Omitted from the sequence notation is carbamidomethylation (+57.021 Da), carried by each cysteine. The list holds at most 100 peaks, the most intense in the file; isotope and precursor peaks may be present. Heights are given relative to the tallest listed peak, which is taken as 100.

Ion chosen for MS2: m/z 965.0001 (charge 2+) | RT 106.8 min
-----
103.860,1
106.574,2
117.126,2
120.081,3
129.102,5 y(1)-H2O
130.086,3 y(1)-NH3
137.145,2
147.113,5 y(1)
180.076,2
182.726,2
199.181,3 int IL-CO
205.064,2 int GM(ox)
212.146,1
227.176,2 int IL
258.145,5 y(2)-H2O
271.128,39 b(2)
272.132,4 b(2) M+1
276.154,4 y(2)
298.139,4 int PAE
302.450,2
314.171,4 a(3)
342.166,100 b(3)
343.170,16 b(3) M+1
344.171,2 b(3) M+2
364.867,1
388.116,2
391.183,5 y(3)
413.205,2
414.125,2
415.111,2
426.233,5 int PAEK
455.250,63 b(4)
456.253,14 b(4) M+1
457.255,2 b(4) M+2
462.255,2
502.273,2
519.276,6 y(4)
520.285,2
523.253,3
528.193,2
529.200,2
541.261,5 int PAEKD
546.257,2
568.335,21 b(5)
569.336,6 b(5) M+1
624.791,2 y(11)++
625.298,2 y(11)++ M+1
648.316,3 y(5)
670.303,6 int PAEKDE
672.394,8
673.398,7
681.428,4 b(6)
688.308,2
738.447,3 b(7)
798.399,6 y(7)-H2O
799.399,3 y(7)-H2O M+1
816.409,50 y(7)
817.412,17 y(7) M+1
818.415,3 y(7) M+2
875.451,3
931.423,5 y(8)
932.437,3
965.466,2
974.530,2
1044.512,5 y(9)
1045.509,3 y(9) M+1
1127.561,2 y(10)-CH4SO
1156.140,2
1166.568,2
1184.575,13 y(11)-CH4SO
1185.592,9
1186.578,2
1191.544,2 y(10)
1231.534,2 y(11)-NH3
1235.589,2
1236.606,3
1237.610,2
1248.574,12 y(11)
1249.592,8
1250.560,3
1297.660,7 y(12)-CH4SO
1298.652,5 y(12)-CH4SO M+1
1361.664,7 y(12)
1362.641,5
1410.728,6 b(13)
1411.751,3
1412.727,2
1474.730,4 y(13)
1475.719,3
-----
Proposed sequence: (fo)-ELAILLGM(ox)LDPAEKDEK
Confidence: 90%
Other contenders: nothing close
Modified residues: formylation on the N-terminus and oxidation on M8
Theoretical neutral mass: 1927.9812 Da
Intensity explained: 82%
Bonds covered: 14 of 16
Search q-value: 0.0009
Protein: Peroxiredoxin-6 (PRDX6, P30041)
Residues: 109-125
Taxon: Homo sapiens
Observed mass: 1927.986 Da
Order not shown by the fragments: E1-L2, P11-A12

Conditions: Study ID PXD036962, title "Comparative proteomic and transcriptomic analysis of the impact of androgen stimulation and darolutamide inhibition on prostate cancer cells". This one is from Homo sapiens. VCaP cells lysed in 5% SDS, trypsin digestion (S-trap), high-pH reverse phase fractionation into 6 fractions, 2 h nanoLC-MS/MS on Q Exactive Plus, label-free quantification with MaxQuant. Proteins were cut into peptides with trypsin. Data were collected with HCD fragmentation on Q Exactive Plus.